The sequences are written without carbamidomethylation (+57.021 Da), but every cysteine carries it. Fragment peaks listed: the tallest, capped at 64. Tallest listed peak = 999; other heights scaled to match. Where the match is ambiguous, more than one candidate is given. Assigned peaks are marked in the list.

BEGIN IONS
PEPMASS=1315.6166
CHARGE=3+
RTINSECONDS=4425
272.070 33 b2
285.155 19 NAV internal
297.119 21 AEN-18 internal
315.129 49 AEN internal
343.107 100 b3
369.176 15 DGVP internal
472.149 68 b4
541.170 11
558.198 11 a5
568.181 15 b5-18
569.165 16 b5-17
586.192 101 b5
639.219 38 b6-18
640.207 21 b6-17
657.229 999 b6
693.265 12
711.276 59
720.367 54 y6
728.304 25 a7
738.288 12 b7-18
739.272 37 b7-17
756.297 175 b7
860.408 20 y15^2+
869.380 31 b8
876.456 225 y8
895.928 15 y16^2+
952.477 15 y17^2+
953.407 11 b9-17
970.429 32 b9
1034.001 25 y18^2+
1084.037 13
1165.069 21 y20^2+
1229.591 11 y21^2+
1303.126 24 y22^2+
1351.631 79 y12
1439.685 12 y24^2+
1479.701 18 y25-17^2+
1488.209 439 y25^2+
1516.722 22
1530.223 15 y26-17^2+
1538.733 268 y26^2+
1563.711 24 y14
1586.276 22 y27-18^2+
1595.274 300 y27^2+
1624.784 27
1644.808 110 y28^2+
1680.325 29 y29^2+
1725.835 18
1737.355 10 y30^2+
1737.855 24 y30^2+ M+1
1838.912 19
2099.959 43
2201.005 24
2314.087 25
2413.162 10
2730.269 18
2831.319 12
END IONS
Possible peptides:
1. (pyro)-QCAENAVLTPCIFEYVYLARPDSCIDGVPVYDAR, 99%
Modifications: cyclisation to pyroglutamate on the N-terminus
Formula: C174H262N44O55S3
Monoisotopic mass: 3943.8219 Da
Explained intensity: 92%
Protein match: Amidophosphoribosyltransferase (purF, Q0K8I2)
Residues: 243-276
Organism: Cupriavidus necator
Precursor neutral mass: 3943.828 Da

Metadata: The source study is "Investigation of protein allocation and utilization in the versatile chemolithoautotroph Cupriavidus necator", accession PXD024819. Organism(s): Cupriavidus necator H16. Peptides were produced with trypsin as the protease. Spectra from Q Exactive HF, fragmentation method HCD.